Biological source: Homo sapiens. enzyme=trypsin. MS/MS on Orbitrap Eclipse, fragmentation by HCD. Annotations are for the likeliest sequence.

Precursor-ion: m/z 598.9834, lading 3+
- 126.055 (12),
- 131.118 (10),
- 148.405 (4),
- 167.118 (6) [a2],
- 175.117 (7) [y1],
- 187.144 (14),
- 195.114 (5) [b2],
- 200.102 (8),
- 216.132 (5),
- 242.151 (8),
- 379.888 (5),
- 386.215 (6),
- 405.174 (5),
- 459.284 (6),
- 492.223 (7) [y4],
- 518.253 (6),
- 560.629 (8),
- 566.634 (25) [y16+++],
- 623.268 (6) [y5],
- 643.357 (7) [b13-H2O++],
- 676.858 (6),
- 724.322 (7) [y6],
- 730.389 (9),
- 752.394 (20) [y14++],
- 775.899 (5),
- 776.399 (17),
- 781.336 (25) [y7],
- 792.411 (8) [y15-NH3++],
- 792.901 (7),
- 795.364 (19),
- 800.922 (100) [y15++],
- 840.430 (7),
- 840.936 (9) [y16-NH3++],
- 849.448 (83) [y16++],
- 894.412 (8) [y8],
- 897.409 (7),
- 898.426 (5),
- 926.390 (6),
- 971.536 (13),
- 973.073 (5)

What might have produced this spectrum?
PPPPRVASVLGTMEMGR
Certainty: very strong